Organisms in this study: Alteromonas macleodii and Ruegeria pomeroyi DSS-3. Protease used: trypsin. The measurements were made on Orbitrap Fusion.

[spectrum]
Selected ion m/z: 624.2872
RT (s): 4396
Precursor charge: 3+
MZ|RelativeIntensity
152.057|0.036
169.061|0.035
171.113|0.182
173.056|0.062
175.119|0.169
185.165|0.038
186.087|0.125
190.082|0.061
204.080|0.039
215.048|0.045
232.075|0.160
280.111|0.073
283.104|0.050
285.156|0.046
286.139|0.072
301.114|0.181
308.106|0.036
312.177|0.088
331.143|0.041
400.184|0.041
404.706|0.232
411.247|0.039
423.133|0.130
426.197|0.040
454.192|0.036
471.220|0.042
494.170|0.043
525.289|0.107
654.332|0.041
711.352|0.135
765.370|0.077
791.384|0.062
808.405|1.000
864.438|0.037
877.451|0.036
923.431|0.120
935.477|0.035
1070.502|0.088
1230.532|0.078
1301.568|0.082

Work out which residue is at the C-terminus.
Arginine, written R.

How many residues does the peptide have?
It has 17 residues.

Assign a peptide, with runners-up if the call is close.
GLDGQVAC[+57.0215]FDPGENVHR, probability 0.99

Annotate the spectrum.
171.113 b2, 173.056 internal DG, 175.119 y1, 186.087 internal GQ, 204.080 internal AC[+57.0215]-CO, 232.075 internal AC[+57.0215], 280.111 internal C[+57.0215]F-CO, 285.156 internal GQV, 286.139 b3, 301.114 internal DGQ, 308.106 internal C[+57.0215]F, 312.177 y2, 331.143 internal VAC[+57.0215], 400.184 internal DGQV, 404.706 y7++, 411.247 y3, 423.133 internal C[+57.0215]FD, 454.192 b5-NH3, 471.220 b5, 494.170 internal AC[+57.0215]FD, 525.289 y4, 654.332 y5, 711.352 y6, 791.384 y7-NH3, 808.405 y7, 923.431 y8, 1070.502 y9, 1230.532 y10, 1301.568 y11

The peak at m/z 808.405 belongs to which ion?
The signal at m/z 808.405 is annotated y7: the last 7 residues (PGENVHR), charge 1+.

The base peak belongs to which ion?
m/z 808.405 is assigned as y7, that is, the last 7 residues (PGENVHR), charge 1+.

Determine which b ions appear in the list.
b2, b3 and b5.

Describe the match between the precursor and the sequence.
Theoretical m/z = 624.2882, thus error = -1.6 ppm.